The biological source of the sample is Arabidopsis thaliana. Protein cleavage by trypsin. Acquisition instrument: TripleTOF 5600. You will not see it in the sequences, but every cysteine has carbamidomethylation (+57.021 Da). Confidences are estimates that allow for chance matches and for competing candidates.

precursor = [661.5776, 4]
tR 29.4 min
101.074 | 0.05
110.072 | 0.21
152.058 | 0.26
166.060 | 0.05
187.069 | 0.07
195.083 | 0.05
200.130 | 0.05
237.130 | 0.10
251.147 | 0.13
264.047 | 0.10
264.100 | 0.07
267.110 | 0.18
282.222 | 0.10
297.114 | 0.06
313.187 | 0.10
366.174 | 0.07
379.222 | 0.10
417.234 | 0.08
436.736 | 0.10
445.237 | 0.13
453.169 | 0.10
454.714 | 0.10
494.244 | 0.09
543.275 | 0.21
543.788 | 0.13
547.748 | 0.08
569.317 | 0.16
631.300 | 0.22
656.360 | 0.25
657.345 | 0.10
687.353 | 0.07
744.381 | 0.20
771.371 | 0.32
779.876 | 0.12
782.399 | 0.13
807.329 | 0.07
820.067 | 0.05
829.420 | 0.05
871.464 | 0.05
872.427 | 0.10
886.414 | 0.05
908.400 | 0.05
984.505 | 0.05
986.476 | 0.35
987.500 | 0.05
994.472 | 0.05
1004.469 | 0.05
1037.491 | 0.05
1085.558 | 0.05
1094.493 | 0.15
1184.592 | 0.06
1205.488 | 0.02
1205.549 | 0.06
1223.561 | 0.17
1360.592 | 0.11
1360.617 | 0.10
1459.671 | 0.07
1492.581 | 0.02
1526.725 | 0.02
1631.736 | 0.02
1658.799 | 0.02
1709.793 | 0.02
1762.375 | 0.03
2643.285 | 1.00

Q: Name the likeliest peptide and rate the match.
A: DAIGHHIQNVVVHEGEHDSHGSIR
Certainty: 99%

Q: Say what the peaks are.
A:
m/z 110.072: immonium H
m/z 187.069: b2
m/z 267.110: internal HE
m/z 313.187: internal NVV
m/z 454.714: y8++
m/z 494.244: b5
m/z 543.275: b10++
m/z 547.748: y10++
m/z 569.317: y5
m/z 631.300: b6
m/z 656.360: y6
m/z 744.381: b7
m/z 771.371: y7
m/z 779.876: y14++
m/z 829.420: y15++
m/z 872.427: b8
m/z 886.414: y16++
m/z 986.476: b9
m/z 994.472: b18++
m/z 1037.491: y9
m/z 1085.558: b10
m/z 1094.493: y10
m/z 1205.549: y11-H2O
m/z 1223.561: y11
m/z 1360.592: y12
m/z 1459.671: y13
m/z 2643.285: precursor